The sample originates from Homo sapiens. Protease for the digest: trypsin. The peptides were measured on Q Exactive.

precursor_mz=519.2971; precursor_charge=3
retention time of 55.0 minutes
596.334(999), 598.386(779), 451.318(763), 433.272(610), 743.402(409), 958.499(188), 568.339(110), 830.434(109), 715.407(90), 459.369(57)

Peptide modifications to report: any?
Yes, the following: a TMTpro tag on the N-terminus and a TMTpro tag on K7.

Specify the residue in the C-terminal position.
Residue: lysine (K).

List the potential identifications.
[TMTpro]-QYFSQFK[TMTpro]
Reliability: firm

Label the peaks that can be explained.
596.334 -> b2, 598.386 -> y2, 451.318 -> y1, 433.272 -> b1, 743.402 -> b3, 958.499 -> b5, 568.339 -> a2, 830.434 -> b4, 715.407 -> a3

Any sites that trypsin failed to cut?
Count: 0.

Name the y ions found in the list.
y1 and y2.

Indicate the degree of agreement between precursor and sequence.
The theoretical value, m/z 519.2970, yields a relative error of +0.2 ppm.

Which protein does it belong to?
Cytoglobin (CYGB, Q8WWM9), residues 58 to 64.